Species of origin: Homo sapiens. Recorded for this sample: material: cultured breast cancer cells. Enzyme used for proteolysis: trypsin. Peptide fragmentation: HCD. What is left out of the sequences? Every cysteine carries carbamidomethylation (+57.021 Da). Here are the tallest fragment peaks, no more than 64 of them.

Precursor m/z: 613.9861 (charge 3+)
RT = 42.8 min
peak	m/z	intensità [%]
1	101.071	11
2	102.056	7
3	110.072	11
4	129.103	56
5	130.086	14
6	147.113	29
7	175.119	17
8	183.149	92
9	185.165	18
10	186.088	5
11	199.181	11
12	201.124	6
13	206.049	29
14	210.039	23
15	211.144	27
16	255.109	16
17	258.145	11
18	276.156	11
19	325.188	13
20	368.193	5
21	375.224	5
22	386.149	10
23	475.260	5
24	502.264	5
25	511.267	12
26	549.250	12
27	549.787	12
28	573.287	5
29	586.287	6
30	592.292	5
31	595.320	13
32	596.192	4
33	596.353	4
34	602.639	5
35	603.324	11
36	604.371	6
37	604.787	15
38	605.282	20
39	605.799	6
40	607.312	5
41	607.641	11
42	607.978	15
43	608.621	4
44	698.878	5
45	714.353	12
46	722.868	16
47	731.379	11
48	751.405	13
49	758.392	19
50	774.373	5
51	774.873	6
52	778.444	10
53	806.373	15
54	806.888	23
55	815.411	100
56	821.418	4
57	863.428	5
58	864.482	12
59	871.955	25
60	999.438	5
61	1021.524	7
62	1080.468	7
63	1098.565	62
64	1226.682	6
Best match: PINASMKPGNVQQSVNR
Match confidence: confident
Modified residues: none | Calculated mass: 1838.9421 Da | Bonds covered: 9 of 16 | Protein match: Serine/threonine-protein kinase LATS1 (LATS1, O95835) | Location: 158-174 | Taxon: Homo sapiens | Stretches of unproven order: S5-K7, P8-V11, S14-N16
Peak annotations: [(175.119, "y1"), (475.260, "y4"), (603.324, "y5"), (731.379, "y6"), (1098.565, "y10"), (549.787, "y10++"), (722.868, "y13++"), (758.392, "y14++"), (815.411, "y15++"), (871.955, "y16++"), (211.144, "b2"), (325.188, "b3"), (586.287, "y5-NH3"), (714.353, "y6-NH3"), (806.888, "y15-NH3++"), (863.428, "y16-NH3++"), (183.149, "a2"), (607.978, "prec-H2O+++"), (186.088, "NA internal"), (368.193, "PGNV internal"), (101.071, "immonium Q")]